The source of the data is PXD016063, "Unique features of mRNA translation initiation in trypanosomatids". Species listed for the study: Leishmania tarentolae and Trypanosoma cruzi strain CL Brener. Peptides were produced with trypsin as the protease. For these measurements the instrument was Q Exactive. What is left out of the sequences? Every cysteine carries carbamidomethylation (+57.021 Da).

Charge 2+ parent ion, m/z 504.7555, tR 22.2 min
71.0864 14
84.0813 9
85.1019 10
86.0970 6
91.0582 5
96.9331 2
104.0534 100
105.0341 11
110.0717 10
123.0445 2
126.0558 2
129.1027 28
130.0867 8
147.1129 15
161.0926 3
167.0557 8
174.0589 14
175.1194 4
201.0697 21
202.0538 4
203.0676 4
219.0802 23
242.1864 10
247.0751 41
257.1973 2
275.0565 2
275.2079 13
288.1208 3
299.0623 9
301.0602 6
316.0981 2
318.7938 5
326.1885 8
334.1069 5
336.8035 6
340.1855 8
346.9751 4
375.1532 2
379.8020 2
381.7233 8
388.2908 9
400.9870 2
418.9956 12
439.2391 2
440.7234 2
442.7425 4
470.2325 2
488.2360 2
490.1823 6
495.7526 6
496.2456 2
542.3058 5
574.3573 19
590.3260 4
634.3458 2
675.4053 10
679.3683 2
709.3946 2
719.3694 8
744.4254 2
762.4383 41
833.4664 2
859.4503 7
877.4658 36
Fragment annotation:
y1 147.11
y2 275.21
y3 388.29
y5 574.36
y6 675.41
y7 762.44
y7^2 381.72
y8 877.47
y8^2 439.24
b2 247.08
b3 334.11
y1-18 129.10
y1-17 130.09
y2-18 257.20
y7-18 744.43
y8-18 859.45
b3-18 316.10
a2 219.08
precursor-18^2 495.75
precursor-17^2 496.25
int DS 203.07
int LK 242.19
int TGE 288.12
int STGE 375.15
imm(K-17) 84.08
imm(L/I) 86.10
imm(M) 104.05
Rank 1: MDSTGELKK [99%]
Modified residues: none
Molecular formula: C41H73N11O16S
Mass error: +0.7 ppm
Bond coverage: 7 of 8
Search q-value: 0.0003
Organism: Trypanosoma cruzi
Precursor neutral mass: 1007.496 Da
Order taken from the database: G5-E6